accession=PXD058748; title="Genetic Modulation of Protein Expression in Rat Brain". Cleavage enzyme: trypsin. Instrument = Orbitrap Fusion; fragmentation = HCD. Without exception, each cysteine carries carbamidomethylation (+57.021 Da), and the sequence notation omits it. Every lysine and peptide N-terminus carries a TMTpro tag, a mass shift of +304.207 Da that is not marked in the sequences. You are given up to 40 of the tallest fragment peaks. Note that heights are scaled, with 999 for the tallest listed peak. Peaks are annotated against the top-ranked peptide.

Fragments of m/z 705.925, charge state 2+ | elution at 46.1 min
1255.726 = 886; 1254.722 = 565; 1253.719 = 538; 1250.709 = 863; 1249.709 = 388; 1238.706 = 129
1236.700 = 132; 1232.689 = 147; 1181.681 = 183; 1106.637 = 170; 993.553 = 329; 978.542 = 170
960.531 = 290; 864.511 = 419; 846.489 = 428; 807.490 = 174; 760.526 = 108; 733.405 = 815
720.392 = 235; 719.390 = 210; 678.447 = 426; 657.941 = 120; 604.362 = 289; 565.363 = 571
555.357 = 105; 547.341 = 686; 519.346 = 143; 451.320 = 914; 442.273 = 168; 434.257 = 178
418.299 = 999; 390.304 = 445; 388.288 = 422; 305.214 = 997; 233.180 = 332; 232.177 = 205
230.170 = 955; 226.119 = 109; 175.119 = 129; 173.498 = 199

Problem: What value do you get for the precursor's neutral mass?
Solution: Computed: 1409.835 Da. Method: (m/z − 1.00728) × 2.

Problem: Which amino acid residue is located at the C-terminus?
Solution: K = lysine.

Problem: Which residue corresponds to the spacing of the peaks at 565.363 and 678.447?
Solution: Gap of 113.084 observed, consistent with residue mass 113.084 for leucine or isoleucine (L/I).

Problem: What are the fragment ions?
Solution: y1 at 451.320 | y2 at 565.363 | y3 at 678.447 | y4 at 807.490 | y5 at 864.511 | y6 at 993.553 | b1 at 418.299 | b2 at 547.341 | b3 at 604.362 | b4 at 733.405 | b5 at 846.489 | b6 at 960.531 | a1 at 390.304 | a2 at 519.346 | whole tag at 305.214

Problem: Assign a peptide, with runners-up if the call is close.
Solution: LEGELNK, firm, 99%

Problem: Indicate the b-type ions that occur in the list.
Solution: b1, b2, b3, b4, b5 and b6.

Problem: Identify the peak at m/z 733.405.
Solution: The ion at m/z 733.405 is b4, corresponding to the first 4 residues (LEGE), charge 1+.